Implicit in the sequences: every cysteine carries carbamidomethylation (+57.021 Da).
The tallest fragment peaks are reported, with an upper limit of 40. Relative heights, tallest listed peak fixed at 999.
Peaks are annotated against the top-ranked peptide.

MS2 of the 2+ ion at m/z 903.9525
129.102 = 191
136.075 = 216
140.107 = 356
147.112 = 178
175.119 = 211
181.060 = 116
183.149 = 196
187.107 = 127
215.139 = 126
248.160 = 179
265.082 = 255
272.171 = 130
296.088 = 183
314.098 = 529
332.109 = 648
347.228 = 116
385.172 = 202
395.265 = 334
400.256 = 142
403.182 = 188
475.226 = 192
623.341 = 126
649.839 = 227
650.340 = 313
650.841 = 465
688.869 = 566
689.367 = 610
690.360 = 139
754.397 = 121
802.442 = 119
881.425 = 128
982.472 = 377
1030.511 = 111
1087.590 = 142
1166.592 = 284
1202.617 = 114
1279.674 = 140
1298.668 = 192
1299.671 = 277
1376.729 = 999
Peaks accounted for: 147.112 = y1, 248.160 = y2, 347.228 = y3, 623.341 = y5, 881.425 = y7, 982.472 = y8, 1166.592 = y9, 1279.674 = y10, 1376.729 = y11, 688.869 = y11²⁺, 332.109 = b3, 129.102 = y1-H2O, 314.098 = b3-H2O, 395.265 = internal-PLK[+56.0262], 754.397 = internal-PLK[+56.0262]TEE, 689.367 = y11²⁺+i
Best candidate: ESDVPLK[+56.0262]TEEFEVTK 0.90
Theoretical neutral mass: 1805.8935 Da
Mass error: -1.7 ppm
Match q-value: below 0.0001
Protein match: Myeloid-derived growth factor (MYDGF, Q969H8)
Residues: 131-145
Taxon: Homo sapiens
Measured neutral mass: 1805.890 Da
Order not fixed by the main ion series: E1-D3, F11-E12

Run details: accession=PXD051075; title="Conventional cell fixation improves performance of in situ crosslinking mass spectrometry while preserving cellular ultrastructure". Species in the dataset: Escherichia coli and Homo sapiens. Experimental condition: strain: A549; material: cells; treatment: no fixation; dose: 1 mM labeling reagent; time: 30 min labeling; medium: Ham's F-12K with 10% FBS. enzyme=trypsin. Instrument used: Orbitrap Eclipse. Fragmentation used: HCD.